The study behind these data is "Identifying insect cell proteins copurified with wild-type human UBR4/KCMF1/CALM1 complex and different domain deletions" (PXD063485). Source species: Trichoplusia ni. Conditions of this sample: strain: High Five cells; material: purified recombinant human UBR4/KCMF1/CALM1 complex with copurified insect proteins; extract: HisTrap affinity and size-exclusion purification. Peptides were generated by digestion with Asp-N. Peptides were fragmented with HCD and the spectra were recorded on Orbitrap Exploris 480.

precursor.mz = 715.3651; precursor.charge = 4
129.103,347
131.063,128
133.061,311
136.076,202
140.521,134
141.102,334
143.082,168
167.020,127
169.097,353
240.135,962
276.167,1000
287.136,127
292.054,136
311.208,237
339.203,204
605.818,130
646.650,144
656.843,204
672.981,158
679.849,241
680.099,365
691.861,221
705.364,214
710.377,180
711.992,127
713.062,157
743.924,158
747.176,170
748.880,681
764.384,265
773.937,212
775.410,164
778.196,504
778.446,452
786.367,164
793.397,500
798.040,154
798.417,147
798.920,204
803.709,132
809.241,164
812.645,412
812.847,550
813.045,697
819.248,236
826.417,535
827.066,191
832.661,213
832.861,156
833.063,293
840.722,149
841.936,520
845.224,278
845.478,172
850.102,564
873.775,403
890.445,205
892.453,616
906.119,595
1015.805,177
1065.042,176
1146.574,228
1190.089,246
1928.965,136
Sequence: AAPAAVSYSEKTSVNATAGGARAAPAPDTR, probability 90%
Modifications: none | Monoisotopic mass: 2857.4318 Da | Mass error: -0.2 ppm | Share of listed intensity explained: 49% | Cleavages seen: 13 of 29 | Source protein: ubiquitinyl hydrolase 1 (LOC113501340, A0A7E5WC24) | Position in protein: 672-701 | Protein's organism: Trichoplusia ni | Cleavage: one end was not made by the enzyme
Identified fragments:
- 136.076: Y immonium
- 141.102: internal AP-CO
- 143.082: b2
- 169.097: internal AP
- 240.135: b3
- 276.167: y2
- 287.136: internal NAT
- 339.203: internal PAAV
- 605.818: y13(2+)
- 679.849: y28(4+)
- 680.099: y28(4+) iso1
- 691.861: y15(2+)
- 748.880: y16(2+)
- 764.384: y23(3+)
- 793.397: y24(3+)
- 798.417: y8
- 826.417: y25(3+)
- 841.936: y18(2+)
- 850.102: y26(3+)
- 873.775: y27(3+)
- 892.453: y19(2+)
- 906.119: y28(3+)